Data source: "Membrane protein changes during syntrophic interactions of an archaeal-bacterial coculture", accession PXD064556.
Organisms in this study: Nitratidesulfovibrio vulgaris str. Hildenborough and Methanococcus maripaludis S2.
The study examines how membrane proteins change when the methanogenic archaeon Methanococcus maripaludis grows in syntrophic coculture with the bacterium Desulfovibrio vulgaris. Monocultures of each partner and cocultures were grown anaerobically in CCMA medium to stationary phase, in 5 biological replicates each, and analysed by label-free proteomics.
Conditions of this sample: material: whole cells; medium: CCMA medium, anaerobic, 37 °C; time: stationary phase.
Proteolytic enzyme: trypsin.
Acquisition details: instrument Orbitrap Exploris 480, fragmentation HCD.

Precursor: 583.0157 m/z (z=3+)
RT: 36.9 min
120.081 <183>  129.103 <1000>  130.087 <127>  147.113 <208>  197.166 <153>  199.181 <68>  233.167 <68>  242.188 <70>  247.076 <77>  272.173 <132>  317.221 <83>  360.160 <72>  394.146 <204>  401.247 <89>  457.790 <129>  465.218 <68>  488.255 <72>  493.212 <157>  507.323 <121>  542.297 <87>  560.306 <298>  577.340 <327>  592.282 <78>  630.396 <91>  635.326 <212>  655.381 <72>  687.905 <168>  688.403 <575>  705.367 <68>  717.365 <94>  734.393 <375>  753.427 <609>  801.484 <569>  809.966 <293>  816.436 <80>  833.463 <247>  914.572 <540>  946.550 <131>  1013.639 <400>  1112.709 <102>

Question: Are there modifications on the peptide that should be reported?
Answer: No, none.

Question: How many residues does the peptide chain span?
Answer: Length: 15 residues.

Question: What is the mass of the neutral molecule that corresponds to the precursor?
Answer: 1746.025 Da; that is (m/z − 1.00728) times 3.

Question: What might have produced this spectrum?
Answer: KIMDFVVLLKNEGIK [99%]

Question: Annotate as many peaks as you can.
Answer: 120.081: immonium F; 129.103: y1-H2O; 130.087: y1-NH3; 147.113: y1; 242.188: b2; 247.076: internal-MD; 317.221: y3; 360.160: internal-IMD; 394.146: internal-MDF; 401.247: y7 2+; 457.790: y8 2+; 488.255: b4; 493.212: internal-MDFV; 507.323: y9 2+; 542.297: y5-H2O; 560.306: y5; 577.340: precursor-NH3 3+; 630.396: y11 2+; 635.326: b5; 687.905: y12 2+; 688.403: y6; 717.365: b6-NH3; 734.393: b6; 753.427: y13 2+; 801.484: y7; 809.966: y14 2+; 816.436: b7-NH3; 833.463: b7; 914.572: y8; 946.550: b8; 1013.639: y9; 1112.709: y10

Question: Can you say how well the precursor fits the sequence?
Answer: Theoretical m/z = 583.0111, thus error = +8.0 ppm.

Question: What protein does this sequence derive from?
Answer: Diaminopimelate decarboxylase (lysA, Q6LXZ3, Methanococcus maripaludis), residues 229 to 243.

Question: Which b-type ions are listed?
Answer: b2, b4, b5, b6, b7 and b8.